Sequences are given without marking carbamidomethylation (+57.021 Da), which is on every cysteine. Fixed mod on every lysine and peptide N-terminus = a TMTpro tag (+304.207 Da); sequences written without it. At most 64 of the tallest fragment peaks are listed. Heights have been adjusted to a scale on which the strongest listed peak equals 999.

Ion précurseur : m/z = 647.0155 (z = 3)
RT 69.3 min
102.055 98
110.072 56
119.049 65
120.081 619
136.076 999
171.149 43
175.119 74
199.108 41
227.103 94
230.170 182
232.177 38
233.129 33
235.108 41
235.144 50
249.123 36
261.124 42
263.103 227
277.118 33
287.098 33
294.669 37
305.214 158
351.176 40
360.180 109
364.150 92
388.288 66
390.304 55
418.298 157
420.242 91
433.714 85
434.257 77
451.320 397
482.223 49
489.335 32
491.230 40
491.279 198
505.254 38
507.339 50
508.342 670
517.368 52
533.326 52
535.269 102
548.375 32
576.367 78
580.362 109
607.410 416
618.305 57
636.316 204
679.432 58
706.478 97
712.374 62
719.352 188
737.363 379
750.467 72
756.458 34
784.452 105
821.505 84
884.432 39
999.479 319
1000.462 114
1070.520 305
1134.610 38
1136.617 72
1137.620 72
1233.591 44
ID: DDTTFDAYVVGK
Reliability: 99%
Modified residues: only the fixed ones
Elemental formula: C75[13C]14H137N15[15N]4O28
Calculated monoisotopic mass: 1938.0232 Da
Precursor mass error: +0.8 ppm
Share of listed intensity explained: 57%
Annotated peaks:
451.320,y1
508.342,y2
607.410,y3
706.478,y4
420.242,b1
535.269,b2
636.316,b3
737.363,b4
884.432,b5
618.305,b3-H2O
719.352,b4-H2O
235.108,int. AY
249.123,int. TF
263.103,int. FD
364.150,int. TFD
120.081,imm. F
136.076,imm. Y
305.214,tag ion

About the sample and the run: Source species: Arabidopsis thaliana. Conditions of this sample: material: seedlings; medium: MS solid medium. Digest: trypsin. Spectra were acquired by HCD fragmentation; the instrument was Q Exactive HF.